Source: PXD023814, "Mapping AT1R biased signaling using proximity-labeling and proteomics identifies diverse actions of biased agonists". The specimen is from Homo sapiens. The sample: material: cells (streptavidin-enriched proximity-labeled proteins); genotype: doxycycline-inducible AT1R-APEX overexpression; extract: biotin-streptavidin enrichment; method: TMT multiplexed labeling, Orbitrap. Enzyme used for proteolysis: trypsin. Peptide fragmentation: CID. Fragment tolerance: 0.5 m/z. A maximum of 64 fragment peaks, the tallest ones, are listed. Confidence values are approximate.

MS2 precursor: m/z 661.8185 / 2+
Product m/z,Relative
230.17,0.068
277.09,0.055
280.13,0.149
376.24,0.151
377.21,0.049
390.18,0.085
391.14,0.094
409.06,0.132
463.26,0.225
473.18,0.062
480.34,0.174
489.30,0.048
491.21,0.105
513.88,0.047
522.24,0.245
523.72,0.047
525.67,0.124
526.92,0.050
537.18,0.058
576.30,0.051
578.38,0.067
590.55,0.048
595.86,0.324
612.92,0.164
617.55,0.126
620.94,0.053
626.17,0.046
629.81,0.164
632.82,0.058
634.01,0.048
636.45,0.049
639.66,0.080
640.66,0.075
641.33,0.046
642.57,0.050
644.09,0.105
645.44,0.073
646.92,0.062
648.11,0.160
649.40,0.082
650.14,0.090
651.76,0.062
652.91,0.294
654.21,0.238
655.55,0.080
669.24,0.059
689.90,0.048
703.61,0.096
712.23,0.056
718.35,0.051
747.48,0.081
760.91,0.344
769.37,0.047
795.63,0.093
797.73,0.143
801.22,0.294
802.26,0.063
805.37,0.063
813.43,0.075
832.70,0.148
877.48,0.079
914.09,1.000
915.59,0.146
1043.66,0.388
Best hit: (tmt)-NFYFLEM(ox)N
Match confidence: 98%
Modifications: a TMT 6/10/11-plex tag on the N-terminus and oxidation on M7 | Chemical formula: C59[13C]4H88N11[15N]O17S | Monoisotopic mass: 1321.6216 Da | Share of listed intensity explained: 31% | Bond coverage: 5 of 7 | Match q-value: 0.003 | Organism: Homo sapiens | Cleavage: one end was not made by the enzyme
Annotation:
y2 280.13
y3-H2O 391.14
y3 409.06
a2 463.26
b2-H2O 473.18
b2 491.21
y4 522.24
a3 626.17
b3-H2O 636.45
p-H2O++ 652.91
b3 654.21
y5 669.24
b4 801.22
b4 isotope 802.26
b6 1043.66